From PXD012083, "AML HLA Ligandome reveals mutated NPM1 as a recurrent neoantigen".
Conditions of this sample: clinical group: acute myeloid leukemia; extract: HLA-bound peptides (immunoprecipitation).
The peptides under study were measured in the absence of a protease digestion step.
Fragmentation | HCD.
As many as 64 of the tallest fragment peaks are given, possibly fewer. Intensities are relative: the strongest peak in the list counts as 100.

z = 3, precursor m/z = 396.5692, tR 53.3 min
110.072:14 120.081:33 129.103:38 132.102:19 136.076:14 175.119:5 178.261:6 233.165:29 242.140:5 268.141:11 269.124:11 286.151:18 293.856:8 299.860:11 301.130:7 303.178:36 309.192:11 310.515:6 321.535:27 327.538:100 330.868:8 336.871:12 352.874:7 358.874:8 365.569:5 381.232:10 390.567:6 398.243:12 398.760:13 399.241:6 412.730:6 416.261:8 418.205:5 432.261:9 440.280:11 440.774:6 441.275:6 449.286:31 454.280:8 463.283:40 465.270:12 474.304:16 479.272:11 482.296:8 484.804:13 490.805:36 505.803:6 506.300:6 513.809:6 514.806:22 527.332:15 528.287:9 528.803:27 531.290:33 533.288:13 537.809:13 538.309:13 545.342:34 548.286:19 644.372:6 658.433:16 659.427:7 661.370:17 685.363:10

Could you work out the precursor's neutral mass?
1186.686 Da, found by subtracting 1.00728 from the m/z and multiplying the difference by 3.

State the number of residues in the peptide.
It contains 9 residues.

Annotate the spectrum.
132.102 (y1 +I), 548.286 (y4 +REM), 661.370 (y5 +I), 286.151 (b2 +ER), 527.332 (b4 +IK), 398.760 (b6++ +IR), 463.283 (b7++ +E), 528.803 (b8++ +M), 268.141 (b2-H2O), 269.124 (b2-NH3), 454.280 (b7-H2O++), 390.567 (prec-H2O+++)

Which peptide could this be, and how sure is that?
#1 ERIKIREMI (confidence 99%)

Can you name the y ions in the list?
y1, y4 and y5.

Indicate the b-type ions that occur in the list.
b2, b4, b6, b7 and b8.